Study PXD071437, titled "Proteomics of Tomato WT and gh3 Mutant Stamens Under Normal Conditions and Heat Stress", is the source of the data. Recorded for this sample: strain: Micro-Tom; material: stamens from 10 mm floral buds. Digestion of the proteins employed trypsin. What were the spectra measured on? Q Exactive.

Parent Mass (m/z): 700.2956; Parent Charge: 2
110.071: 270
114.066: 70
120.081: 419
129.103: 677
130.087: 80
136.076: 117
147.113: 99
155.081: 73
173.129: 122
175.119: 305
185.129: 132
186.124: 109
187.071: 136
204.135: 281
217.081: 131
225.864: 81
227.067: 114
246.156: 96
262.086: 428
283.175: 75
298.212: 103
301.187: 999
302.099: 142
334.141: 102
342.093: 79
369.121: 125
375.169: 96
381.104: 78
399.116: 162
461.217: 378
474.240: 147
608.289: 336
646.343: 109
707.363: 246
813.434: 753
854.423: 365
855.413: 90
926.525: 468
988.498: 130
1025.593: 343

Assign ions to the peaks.
| m/z | ion |
|---|---|
| 147.113 | y1 +K |
| 204.135 | y2 +G |
| 301.187 | y3 +P |
| 461.217 | y4 +C[Carbamidomethyl] |
| 608.289 | y5 +F |
| 707.363 | y6 +V |
| 854.423 | y7 +F |
| 129.103 | y1-H2O |
| 130.087 | y1-NH3 |
| 186.124 | y2-H2O |
| 283.175 | y3-H2O |
| 227.067 | b2-H2O |
| 342.093 | b3-H2O |
| 399.116 | b4-H2O |
| 217.081 | a2 |
| 155.081 | int PG |
| 187.071 | int GE |
| 302.099 | int DGE |
| 334.141 | int GEF |
| 120.081 | F immonium |

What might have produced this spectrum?
EDDGEFVFC[Carbamidomethyl]PGK
Posterior probability: 0.99

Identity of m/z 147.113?
The peak at m/z 147.113 comes from y1, that is, the last residue (K), charge 1+.

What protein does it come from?
Uncharacterized protein (A0A3Q7I877), residues 43 to 54.

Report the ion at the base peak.
m/z 301.187 is labelled y3, which refers to the last 3 residues (PGK), charge 1+.